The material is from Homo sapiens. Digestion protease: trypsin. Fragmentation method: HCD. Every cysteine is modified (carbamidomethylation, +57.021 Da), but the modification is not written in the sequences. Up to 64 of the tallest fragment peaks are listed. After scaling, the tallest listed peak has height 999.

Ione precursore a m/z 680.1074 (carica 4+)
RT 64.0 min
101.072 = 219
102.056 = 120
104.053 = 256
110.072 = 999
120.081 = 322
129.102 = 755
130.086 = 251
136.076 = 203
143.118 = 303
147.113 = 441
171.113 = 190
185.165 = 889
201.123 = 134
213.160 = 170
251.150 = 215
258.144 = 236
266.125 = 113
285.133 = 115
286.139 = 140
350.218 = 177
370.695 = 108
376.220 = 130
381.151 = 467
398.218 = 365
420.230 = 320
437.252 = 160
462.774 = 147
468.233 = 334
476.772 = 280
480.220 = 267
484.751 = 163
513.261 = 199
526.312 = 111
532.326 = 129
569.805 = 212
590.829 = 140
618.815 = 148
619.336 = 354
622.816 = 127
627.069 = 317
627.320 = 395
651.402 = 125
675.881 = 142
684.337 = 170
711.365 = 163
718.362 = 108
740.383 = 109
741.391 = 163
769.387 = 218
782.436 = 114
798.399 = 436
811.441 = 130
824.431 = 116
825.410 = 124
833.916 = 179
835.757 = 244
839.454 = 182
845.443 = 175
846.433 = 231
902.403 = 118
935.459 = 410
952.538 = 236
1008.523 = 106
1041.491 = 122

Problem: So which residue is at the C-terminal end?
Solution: Lysine, i.e. K.

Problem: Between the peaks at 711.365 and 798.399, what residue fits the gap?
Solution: Subtraction gives 87.034, which matches the residue mass of serine (S) (87.032).

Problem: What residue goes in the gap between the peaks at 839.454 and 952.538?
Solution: Measured gap 113.084 versus residue mass 113.084: a match to leucine or isoleucine (L/I).

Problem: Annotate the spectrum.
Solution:
110.072  immonium H
185.165  a2
129.102  y1-H2O
147.113  y1
798.399  y7
935.459  y8
627.320  y22++++ isotope
619.336  b11++
468.233  y8++
120.081  immonium F
420.230  b7++
627.069  y22++++
143.118  GI-CO internal
476.772  b8++
104.053  immonium M
130.086  y1-NH3
835.757  y22+++
258.144  y2-NH3
952.538  b8
101.072  immonium Q
769.387  y14++
251.150  IH internal
136.076  immonium Y
513.261  y14+++
171.113  GI internal
839.454  b7
833.916  y15++
350.218  b3
213.160  b2
684.337  y12++
711.365  y6
618.815  y11++
675.881  b12++
286.139  VEG internal
590.829  b10++
201.123  TV internal
376.220  y3
102.056  immonium E
782.436  b6
526.312  b9++

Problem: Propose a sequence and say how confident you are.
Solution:
- VIHERFGIVEGLMTTVHSYTATQK - high